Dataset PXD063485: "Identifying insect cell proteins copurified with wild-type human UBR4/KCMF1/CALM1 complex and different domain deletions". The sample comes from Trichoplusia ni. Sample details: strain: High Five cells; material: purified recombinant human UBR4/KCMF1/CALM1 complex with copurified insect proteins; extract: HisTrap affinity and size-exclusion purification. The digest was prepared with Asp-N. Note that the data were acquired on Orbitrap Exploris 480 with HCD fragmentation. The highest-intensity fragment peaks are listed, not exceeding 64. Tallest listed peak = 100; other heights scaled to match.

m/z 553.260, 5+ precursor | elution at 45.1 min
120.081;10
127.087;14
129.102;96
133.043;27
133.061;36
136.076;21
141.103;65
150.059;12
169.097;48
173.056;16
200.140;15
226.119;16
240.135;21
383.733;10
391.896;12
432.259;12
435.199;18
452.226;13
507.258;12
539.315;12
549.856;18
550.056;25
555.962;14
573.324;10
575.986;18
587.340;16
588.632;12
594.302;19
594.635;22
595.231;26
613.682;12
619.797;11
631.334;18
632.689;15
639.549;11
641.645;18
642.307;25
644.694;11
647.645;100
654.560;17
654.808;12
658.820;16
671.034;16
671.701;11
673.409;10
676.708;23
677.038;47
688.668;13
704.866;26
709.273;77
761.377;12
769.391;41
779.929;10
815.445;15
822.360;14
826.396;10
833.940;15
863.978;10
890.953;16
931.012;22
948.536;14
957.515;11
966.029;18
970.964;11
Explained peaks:
immonium F	120.08
immonium C(cam)	133.04
immonium Y	136.08
y1+	150.06
b3+	435.20
prec-NH3^5	549.86
prec-NH3^5 13C	550.06
y13+++	555.96
y14+++	594.30
y14+++ 13C	594.64
b4+	595.23
y10++	631.33
y15+++	647.65
y11++	704.87
b5+	709.27
y12++	769.39
b6+	822.36
y14++	890.95
y15++	970.96
Best candidate: DRYC(+57.02)NIC(+57.02)DKEFTKRAAYQRHM 99%
Modified residues: carbamidomethylation on C4 and carbamidomethylation on C7
Formula: C116H180N38O35S3
Calculated monoisotopic mass: 2761.2635 Da
From protein: Zinc finger protein Xfin-like (LOC113504581, A0A7E5WRG6)
Protein positions: 1397-1417
Species: Trichoplusia ni